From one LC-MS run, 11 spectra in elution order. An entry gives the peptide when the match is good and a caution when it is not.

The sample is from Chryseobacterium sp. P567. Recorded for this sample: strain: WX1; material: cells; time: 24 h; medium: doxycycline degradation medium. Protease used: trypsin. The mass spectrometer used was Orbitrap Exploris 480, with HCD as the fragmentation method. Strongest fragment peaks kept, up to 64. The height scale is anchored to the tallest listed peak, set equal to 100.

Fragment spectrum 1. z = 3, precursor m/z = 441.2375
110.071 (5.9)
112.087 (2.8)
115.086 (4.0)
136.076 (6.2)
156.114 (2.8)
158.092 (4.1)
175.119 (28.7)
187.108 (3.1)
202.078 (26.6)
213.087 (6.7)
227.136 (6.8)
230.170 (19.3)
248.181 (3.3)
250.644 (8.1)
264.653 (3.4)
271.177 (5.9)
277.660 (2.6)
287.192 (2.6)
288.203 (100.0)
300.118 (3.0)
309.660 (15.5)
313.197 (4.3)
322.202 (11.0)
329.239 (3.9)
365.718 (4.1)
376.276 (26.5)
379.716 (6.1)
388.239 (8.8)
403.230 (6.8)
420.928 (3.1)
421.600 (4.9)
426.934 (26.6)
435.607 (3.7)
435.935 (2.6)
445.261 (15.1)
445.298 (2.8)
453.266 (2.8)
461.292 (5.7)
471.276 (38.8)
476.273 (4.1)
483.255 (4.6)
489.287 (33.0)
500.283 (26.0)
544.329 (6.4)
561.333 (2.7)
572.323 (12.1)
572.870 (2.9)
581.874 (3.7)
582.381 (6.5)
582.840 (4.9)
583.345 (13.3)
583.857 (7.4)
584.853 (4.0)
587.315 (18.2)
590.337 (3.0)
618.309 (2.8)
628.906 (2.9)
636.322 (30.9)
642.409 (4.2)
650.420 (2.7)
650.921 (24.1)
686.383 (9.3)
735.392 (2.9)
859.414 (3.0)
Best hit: [+229.1629]-GTTM[+15.9949]VSPDIR [almost certain]
Fragment ions: y1 = 175.119, y2 = 288.203, y3 = 403.230, y4 = 500.283, y4^2+ = 250.644, y5 = 587.315, y6 = 686.383, b1 = 287.192, b2 = 388.239, b3 = 489.287, b4 = 636.322, b5 = 735.392, y1-NH3 = 158.092, y2-NH3 = 271.177, y4-NH3 = 483.255, b3-H2O = 471.276, b4-CH4SO = 572.323, b4-H2O = 618.309, a3 = 461.292, int(VS) = 187.108, int(PD) = 213.087, int(SPD) = 300.118, Imm-R-NH3 = 112.087, tag ion = 230.170

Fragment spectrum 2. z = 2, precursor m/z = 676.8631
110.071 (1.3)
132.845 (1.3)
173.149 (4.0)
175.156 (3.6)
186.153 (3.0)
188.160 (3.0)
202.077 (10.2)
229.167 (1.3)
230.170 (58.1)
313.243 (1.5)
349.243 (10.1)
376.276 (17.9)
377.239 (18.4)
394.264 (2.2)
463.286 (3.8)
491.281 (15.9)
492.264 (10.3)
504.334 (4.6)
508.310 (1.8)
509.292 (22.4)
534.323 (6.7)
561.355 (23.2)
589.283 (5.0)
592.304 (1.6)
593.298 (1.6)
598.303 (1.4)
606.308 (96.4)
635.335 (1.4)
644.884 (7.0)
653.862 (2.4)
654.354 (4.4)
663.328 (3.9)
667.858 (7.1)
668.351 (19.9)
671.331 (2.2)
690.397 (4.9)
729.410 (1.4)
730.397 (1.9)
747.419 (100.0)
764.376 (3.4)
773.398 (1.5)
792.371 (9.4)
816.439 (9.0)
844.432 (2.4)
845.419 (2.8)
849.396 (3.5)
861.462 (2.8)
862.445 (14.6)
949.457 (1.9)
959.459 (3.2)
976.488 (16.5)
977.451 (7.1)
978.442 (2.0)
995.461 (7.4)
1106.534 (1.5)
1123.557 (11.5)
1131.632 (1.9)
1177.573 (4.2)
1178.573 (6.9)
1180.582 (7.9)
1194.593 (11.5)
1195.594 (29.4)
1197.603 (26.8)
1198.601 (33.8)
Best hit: [+229.1629]-FDNENQK[+229.1629] [about even]
Fragment ions: y1 = 376.276, y2 = 504.334, y4 = 747.419, y5 = 861.462, y6 = 976.488, b1 = 377.239, b2 = 492.264, b3 = 606.308, b5 = 849.396, b6 = 977.451, y4-H2O = 729.410, y4-NH3 = 730.397, y5-NH3 = 844.432, b3-NH3 = 589.283, a1 = 349.243, a6 = 949.457, precursor-H2O^2+ = 667.858, precursor-NH3^2+ = 668.351, tag ion = 230.170

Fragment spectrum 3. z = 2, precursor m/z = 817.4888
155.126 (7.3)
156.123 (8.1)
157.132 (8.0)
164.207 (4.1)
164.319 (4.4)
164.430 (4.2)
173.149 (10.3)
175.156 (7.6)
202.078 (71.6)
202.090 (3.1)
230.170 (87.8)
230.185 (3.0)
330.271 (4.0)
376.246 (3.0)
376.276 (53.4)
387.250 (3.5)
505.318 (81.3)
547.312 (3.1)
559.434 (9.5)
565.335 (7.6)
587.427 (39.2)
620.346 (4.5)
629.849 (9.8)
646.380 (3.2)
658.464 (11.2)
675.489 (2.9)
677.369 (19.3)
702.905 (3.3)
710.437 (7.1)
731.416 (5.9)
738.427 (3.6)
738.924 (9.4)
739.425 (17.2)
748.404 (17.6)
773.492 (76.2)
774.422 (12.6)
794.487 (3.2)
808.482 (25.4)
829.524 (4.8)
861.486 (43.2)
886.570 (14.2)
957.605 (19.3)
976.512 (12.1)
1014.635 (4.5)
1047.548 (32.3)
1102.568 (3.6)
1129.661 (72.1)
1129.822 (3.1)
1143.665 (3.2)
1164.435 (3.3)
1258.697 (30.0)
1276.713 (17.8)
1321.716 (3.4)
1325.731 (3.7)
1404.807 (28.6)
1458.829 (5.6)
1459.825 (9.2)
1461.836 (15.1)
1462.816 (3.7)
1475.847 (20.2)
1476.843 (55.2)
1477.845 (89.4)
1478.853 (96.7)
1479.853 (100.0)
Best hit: [+229.1629]-K[+229.1629]ADAGIDEK[+229.1629] [about even] / [+229.1629]-K[+229.1629]ADDLQEK[+229.1629] [less likely]
Fragment ions under the best match: y1 = 376.276, y2 = 505.318, y3 = 620.346, y6 = 861.486, y7 = 976.512, y8 = 1047.548, b1 = 587.427, b2 = 658.464, b3 = 773.492, b6 = 1014.635, b7 = 1129.661, b7^2+ = 565.335, b8 = 1258.697, b8^2+ = 629.849, a1 = 559.434, precursor-H2O^2+ = 808.482, tag ion = 230.170

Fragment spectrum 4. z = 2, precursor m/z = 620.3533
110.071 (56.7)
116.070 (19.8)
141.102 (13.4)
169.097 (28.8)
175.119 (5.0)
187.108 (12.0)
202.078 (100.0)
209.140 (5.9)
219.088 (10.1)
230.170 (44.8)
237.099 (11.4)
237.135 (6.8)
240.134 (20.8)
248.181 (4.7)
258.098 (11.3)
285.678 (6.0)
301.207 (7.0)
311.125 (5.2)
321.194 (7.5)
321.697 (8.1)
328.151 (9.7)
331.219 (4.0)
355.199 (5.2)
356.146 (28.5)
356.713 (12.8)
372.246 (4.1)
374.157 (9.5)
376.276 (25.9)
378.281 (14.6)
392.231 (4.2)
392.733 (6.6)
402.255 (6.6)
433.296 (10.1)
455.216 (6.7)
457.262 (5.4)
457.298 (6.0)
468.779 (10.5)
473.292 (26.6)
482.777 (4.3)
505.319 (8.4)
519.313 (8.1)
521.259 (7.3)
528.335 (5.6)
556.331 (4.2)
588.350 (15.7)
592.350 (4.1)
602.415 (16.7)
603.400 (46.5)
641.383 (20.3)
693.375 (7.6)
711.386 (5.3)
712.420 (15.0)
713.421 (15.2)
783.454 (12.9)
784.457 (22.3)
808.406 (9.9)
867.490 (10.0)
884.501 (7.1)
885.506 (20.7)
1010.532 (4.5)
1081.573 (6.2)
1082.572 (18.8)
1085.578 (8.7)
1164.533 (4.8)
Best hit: [+229.1629]-AAFESEK[+229.1629] [more likely than not]
Fragment ions: y1 = 376.276, y2 = 505.319, y3 = 592.350, b1 = 301.207, b2 = 372.246, b3 = 519.313, tag ion = 230.170

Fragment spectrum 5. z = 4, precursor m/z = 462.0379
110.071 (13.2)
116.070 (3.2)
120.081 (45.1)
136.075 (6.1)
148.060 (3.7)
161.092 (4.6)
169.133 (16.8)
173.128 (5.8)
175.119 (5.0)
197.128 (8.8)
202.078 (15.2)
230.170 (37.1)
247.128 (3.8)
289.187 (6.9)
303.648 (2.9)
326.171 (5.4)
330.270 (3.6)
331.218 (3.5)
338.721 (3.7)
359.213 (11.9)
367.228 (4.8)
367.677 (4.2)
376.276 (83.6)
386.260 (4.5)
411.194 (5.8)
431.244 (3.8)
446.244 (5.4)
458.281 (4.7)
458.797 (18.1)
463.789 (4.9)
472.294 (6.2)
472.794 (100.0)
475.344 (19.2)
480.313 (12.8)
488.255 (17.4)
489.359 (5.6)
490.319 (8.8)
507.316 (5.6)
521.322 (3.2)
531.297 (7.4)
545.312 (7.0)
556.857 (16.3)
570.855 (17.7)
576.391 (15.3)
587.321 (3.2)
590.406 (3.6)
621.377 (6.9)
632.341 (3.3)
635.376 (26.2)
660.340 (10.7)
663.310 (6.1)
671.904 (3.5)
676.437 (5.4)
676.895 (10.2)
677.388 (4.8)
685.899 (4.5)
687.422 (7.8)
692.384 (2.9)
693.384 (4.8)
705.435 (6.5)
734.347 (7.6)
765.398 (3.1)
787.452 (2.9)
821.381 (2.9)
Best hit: [+229.1629]-EEVK[+229.1629]PVETVK[+229.1629] [almost certain]
Fragment ions: y1 = 376.276, y2 = 475.344, y3 = 576.391, y4 = 705.435, b1 = 359.213, b2 = 488.255, b3 = 587.321, b4^2+ = 472.794, b5^2+ = 521.322, b6^2+ = 570.855, b7^2+ = 635.376, b8^2+ = 685.899, y4-H2O = 687.422, b4-H2O^2+ = 463.789, b8-H2O^2+ = 676.895, b8-NH3^2+ = 677.388, a1 = 331.218, int(PV-CO) = 169.133, int(PV) = 197.128, int(PVE) = 326.171, tag ion = 230.170

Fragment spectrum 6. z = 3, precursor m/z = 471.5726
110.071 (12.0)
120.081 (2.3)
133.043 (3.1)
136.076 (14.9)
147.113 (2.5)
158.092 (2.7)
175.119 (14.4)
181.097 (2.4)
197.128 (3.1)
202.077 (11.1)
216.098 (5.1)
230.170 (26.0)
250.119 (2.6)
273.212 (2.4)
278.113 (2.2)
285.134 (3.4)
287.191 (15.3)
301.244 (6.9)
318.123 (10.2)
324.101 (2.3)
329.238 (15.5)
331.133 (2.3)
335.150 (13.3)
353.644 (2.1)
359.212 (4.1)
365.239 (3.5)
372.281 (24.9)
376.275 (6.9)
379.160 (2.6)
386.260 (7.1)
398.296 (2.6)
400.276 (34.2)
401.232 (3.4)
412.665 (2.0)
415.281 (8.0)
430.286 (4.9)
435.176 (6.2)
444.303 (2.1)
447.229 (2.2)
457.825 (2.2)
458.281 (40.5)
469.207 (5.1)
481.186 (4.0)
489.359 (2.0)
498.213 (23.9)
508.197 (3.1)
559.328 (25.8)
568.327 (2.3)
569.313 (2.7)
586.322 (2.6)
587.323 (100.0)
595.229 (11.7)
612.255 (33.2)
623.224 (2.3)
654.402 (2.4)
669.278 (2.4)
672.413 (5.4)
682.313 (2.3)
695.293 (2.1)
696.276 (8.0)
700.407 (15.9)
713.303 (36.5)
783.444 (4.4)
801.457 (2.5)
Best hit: [+229.1629]-VEEITNYC[+57.0215]R [almost certain]
Fragment ions: y1 = 175.119, y2 = 335.150, y3 = 498.213, y4 = 612.255, y5 = 713.303, b1 = 329.238, b2 = 458.281, b3 = 587.323, b4 = 700.407, b5 = 801.457, y1-NH3 = 158.092, y2-NH3 = 318.123, y3-NH3 = 481.186, y4-NH3 = 595.229, y5-H2O = 695.293, y5-NH3 = 696.276, b3-H2O = 569.313, b5-H2O = 783.444, a1 = 301.244, a2 = 430.286, a3 = 559.328, a4 = 672.413, int(TN) = 216.098, int(NY-CO) = 250.119, int(NY) = 278.113, int(YC[+57.0215]) = 324.101, int(TNY) = 379.160, Imm-C(cam) = 133.043, Imm-Y = 136.076, tag ion = 230.170

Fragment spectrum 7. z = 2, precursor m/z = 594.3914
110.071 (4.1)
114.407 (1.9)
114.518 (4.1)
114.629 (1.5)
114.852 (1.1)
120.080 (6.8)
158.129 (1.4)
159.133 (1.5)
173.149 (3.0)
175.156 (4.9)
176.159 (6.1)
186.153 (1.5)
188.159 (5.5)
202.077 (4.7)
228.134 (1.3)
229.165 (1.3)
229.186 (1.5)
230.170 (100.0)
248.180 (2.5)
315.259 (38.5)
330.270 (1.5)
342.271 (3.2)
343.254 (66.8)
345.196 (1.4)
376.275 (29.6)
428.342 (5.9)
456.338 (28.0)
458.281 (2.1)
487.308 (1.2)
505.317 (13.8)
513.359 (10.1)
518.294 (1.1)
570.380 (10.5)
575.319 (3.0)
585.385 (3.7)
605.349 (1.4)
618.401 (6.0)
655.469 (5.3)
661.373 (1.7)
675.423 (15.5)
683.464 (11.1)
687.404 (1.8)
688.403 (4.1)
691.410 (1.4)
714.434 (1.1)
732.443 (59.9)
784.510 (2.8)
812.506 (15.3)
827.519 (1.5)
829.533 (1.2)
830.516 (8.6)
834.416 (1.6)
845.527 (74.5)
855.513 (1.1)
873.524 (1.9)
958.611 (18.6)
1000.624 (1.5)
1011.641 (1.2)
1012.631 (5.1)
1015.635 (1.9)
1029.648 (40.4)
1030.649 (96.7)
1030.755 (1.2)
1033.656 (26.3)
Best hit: [+229.1629]-IIGGLEK[+229.1629] [highly likely]
Fragment ions: y1 = 376.275, y2 = 505.317, y3 = 618.401, y4 = 675.423, y5 = 732.443, y6 = 845.527, b1 = 343.254, b2 = 456.338, b3 = 513.359, b4 = 570.380, b5 = 683.464, b6 = 812.506, y2-H2O = 487.308, y5-H2O = 714.434, y6-H2O = 827.519, a1 = 315.259, a2 = 428.342, a5 = 655.469, a6 = 784.510, precursor-H2O^2+ = 585.385, int(IGG) = 228.134, tag ion = 230.170

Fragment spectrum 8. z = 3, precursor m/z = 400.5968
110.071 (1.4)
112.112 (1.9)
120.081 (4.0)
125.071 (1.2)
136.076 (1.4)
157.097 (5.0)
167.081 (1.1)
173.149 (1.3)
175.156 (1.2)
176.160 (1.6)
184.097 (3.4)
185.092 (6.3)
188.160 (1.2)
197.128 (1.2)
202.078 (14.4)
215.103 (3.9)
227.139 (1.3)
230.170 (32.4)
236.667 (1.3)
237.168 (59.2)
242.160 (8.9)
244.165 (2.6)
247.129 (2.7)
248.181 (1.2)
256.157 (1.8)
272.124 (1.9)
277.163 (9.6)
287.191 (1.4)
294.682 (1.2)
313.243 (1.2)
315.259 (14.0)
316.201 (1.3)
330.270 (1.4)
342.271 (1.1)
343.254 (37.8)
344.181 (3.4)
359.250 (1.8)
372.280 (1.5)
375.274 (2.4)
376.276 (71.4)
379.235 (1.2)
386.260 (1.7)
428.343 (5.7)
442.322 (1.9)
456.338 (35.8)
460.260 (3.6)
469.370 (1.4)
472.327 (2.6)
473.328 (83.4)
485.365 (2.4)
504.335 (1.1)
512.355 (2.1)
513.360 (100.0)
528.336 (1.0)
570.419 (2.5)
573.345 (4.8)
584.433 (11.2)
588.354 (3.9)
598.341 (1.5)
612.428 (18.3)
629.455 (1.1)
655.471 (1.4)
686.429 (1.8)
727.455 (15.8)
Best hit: [+229.1629]-LLGVDPK[+229.1629] [more likely than not]
Fragment ions: y1 = 376.276, y2 = 473.328, y2^2+ = 237.168, y3 = 588.354, y3^2+ = 294.682, b1 = 343.254, b2 = 456.338, b3 = 513.360, b4 = 612.428, b5 = 727.455, y1-NH3 = 359.250, a1 = 315.259, a2 = 428.343, a3 = 485.365, a4 = 584.433, int(GV) = 157.097, int(VD) = 215.103, int(GVD) = 272.124, tag ion = 230.170

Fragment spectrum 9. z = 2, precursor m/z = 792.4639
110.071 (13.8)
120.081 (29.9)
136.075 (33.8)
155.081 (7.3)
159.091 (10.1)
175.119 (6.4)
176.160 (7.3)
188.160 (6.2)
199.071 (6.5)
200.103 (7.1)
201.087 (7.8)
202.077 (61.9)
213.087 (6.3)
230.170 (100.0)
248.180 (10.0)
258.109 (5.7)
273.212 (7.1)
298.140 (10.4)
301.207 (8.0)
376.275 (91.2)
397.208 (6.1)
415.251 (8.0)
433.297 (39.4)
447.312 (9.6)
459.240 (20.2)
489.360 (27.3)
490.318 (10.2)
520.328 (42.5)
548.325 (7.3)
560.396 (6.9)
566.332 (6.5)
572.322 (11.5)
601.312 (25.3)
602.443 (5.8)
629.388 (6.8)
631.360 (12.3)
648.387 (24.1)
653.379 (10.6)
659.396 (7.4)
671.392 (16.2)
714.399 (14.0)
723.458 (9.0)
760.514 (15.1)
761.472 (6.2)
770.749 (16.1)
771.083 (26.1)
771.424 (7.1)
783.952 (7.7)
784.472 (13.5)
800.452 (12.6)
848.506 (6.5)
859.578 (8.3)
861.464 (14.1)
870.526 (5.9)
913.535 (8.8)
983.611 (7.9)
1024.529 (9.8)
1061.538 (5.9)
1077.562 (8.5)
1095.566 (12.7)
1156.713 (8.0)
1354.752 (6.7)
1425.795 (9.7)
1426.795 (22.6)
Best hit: [+229.1629]-NDLVIFYNK[+229.1629] [highly likely]
Fragment ions: y1 = 376.275, y2 = 490.318, y3 = 653.379, y4 = 800.452, y5 = 913.535, b2 = 459.240, b3 = 572.322, b4 = 671.392, b5 = 784.472, precursor-NH3^2+ = 783.952, Imm-F = 120.081, Imm-Y = 136.075, tag ion = 230.170

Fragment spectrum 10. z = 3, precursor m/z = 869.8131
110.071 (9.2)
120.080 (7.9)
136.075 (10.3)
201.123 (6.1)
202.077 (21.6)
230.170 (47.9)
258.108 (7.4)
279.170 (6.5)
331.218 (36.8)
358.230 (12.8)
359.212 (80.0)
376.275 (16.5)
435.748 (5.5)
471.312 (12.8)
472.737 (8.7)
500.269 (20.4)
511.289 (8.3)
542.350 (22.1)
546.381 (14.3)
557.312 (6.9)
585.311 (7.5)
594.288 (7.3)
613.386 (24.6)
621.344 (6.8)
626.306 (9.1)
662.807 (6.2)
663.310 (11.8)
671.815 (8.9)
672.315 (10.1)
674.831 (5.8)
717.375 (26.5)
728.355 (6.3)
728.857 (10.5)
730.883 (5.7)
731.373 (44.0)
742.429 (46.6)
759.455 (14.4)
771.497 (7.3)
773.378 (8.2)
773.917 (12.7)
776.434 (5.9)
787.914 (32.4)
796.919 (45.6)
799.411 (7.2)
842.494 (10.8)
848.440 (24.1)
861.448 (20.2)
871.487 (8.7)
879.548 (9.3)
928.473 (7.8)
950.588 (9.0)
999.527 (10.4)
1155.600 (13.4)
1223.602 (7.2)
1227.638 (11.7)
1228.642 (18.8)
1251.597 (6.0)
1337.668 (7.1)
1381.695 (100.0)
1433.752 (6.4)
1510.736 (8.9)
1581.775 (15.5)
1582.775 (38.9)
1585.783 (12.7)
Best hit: [+229.1629]-YIDAHDAGNSSLAIAGYLGLK[+229.1629] [about even]
Fragment ions: y1 = 376.275, y3 = 546.381, y6 = 879.548, y7 = 950.588, b3 = 621.344, b6^2+ = 472.737, b11-H2O^2+ = 671.815, b12-H2O^2+ = 728.355, Imm-H = 110.071, Imm-Y = 136.075, tag ion = 230.170, b11-H2O^2+ M+1 = 672.315, b12-H2O^2+ M+1 = 728.857

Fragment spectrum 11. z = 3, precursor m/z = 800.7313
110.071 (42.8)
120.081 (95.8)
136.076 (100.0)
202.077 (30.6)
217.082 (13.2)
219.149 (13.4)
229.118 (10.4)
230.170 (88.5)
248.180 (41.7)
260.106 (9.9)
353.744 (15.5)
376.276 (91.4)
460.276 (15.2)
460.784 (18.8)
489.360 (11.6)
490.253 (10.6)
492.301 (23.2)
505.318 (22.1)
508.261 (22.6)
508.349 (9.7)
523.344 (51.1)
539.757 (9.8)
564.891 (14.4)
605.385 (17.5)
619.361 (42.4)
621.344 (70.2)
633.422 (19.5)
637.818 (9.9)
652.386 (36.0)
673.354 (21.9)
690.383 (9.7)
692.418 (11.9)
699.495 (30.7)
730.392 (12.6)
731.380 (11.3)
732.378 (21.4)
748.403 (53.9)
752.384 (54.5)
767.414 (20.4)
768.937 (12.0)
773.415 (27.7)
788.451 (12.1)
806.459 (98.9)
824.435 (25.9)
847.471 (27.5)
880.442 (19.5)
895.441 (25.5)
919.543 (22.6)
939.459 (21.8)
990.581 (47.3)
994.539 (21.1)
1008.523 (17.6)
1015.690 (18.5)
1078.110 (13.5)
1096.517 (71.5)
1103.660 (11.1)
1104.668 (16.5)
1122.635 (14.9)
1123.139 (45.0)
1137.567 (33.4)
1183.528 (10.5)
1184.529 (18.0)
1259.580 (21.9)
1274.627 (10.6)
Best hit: [+229.1629]-DYIMQTDYFFVENEK[+229.1629] [almost certain]
Fragment ions: y1 = 376.276, y2 = 505.318, y3 = 619.361, y4 = 748.403, y5 = 847.471, y6 = 994.539, b2 = 508.261, b3 = 621.344, b4 = 752.384, b5 = 880.442, b7 = 1096.517, b8 = 1259.580, y4-H2O = 730.392, y4-NH3 = 731.380, b2-H2O = 490.253, int(TD) = 217.082, int(VE) = 229.118, int(MQ) = 260.106, Imm-F = 120.081, Imm-Y = 136.076, tag ion = 230.170